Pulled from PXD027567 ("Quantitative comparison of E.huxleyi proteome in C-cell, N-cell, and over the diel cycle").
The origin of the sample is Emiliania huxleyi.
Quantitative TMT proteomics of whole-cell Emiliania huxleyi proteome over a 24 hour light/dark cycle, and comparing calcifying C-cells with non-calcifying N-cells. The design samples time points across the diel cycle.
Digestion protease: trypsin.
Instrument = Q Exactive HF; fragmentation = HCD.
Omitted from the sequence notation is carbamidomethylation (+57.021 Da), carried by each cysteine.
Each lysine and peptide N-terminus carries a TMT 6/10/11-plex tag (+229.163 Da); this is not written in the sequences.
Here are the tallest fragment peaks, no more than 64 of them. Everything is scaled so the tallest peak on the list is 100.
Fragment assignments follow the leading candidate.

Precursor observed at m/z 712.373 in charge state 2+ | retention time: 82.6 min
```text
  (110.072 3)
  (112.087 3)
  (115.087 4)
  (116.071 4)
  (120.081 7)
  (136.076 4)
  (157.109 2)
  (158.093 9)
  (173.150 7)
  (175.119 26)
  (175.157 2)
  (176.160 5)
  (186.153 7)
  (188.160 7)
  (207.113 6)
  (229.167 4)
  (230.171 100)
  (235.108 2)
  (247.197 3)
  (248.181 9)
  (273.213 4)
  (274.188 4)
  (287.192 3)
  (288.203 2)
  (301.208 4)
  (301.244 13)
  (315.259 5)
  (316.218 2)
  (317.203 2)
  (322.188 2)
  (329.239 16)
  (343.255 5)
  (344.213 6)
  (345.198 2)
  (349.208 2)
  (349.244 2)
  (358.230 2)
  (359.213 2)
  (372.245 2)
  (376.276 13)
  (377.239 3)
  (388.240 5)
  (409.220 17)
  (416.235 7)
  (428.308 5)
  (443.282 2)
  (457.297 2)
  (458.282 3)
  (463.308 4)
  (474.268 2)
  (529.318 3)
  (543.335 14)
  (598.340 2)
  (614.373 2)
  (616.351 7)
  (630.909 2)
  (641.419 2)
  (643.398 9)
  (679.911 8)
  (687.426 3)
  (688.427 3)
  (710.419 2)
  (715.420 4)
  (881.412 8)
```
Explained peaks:
mz,ion
175.119,y1 +R
322.188,y2 +F
409.220,y3 +S
881.412,y9
329.239,b1 +V
428.308,b2 +V
543.335,b3 +D
614.373,b4 +A
715.420,b5 +T
157.109,y1-H2O
158.093,y1-NH3
301.244,a1
687.426,a5
112.087,imm R-NH3
120.081,imm F
230.171,tag ion
Candidate peptides: {"VVDATGAGDSFR": "firm, 99%"}
Calculated mass: 1422.7306 Da
Matched intensity: 54%
Bond coverage: 8 of 11
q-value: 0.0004
Precursor neutral mass: 1422.731 Da